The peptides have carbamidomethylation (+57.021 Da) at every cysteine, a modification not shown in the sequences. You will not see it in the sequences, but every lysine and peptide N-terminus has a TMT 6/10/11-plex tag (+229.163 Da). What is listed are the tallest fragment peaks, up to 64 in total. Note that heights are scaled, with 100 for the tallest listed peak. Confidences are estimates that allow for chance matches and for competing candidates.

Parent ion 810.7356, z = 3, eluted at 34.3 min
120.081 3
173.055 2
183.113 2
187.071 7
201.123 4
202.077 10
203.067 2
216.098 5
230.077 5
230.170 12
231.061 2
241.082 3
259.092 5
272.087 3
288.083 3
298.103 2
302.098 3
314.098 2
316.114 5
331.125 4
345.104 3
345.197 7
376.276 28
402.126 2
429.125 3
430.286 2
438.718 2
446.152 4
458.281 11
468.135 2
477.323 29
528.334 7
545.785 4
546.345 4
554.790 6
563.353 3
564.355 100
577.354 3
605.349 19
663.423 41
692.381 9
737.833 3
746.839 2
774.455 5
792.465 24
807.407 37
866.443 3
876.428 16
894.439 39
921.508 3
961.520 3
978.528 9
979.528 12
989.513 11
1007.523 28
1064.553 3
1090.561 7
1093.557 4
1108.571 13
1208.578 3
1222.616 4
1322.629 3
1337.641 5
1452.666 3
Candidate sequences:
#1 DLFSDSLTNDDGEEVSTK [99%]
Explained intensity: 91%
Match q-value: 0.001
Measured neutral mass: 2429.185 Da
Assigned peaks: 120.08 (immonium F), 173.06 (int(DG)), 183.11 (int(SL-H2O)), 187.07 (int(GE)), 201.12 (int(SL)), 203.07 (int(SD)), 216.10 (int(TN)), 230.08 (int(ND)), 230.17 (whole tag), 231.06 (int(DD)), 241.08 (int(EE-H2O)), 259.09 (int(EE)), 288.08 (int(DDG)), 298.10 (int(GEE-H2O)), 302.10 (int(DGE)), 316.11 (int(GEE)), 331.13 (int(TND)), 345.10 (int(NDD)), 345.20 (b1), 376.28 (y1), 402.13 (int(NDDG)), 430.29 (a2), 446.15 (int(TNDD)), 458.28 (b2), 477.32 (y2), 546.35 (y3-H2O), 564.36 (y3), 577.35 (a3), 605.35 (b3), 663.42 (y4), 692.38 (b4), 774.46 (y5-H2O), 792.47 (y5), 807.41 (b5), 866.44 (a6), 876.43 (b6-H2O), 894.44 (b6), 921.51 (y6), 978.53 (y7), 979.53 (a7), 989.51 (b7-H2O), 1007.52 (b7), 1090.56 (b8-H2O), 1093.56 (y8), 1108.57 (b8), 1208.58 (y9), 1222.62 (b9), 1322.63 (y10), 1337.64 (b10), 1452.67 (b11)

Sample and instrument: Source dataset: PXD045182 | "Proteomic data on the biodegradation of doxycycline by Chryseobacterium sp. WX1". Sample species: Chryseobacterium sp. P567. Sample conditions: strain: WX1; material: cells; time: 24 h; medium: doxycycline degradation medium. The proteins underwent trypsin digestion. Spectra from Orbitrap Exploris 480, fragmentation method HCD.